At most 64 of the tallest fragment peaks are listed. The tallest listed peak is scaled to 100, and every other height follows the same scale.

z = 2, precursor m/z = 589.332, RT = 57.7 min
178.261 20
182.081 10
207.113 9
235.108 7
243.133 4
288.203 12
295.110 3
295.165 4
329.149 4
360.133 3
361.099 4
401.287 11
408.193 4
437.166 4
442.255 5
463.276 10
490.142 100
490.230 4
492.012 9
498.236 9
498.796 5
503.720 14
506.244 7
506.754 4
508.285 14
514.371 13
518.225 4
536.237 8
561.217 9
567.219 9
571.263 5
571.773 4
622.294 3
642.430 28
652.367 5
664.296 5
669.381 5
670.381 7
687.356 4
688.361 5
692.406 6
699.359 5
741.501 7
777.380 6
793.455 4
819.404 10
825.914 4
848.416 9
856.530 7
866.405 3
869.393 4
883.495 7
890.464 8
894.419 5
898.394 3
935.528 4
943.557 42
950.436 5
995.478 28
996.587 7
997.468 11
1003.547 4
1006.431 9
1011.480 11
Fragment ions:
288.203 y2 +LR
401.287 y3 +I
514.371 y4 +L
642.430 y5 +Q
741.501 y6 +V
856.530 y7 +D
943.557 y8 +S
235.108 b2 +YA
437.166 b4 +SD
536.237 b5 +V
664.296 b6 +Q
777.380 b7 +L
890.464 b8 +I
1003.547 b9 +L
463.276 y8-H2O^2+
996.587 y9-H2O
498.796 y9-H2O^2+
518.225 b5-H2O
207.113 a2
Proposed peptide: YASDVQLILR (confidence 99%)
PTMs: none | Molecular formula: C53H88N14O16 | Monoisotopic mass: 1176.6503 Da | Share of listed intensity explained: 33% | Backbone bonds with an ion: 8 of 9 | Neutral mass: 1176.649 Da

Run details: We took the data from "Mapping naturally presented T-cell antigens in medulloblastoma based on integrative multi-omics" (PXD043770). Taxon: Homo sapiens. Sample conditions: material: brain tumor tissue; clinical group: medulloblastoma; extract: HLA class I immunoprecipitation (W6/32). Take into account that no protease digestion was applied to these peptides. Mass spectrometer Orbitrap Fusion Lumos, fragmentation CID.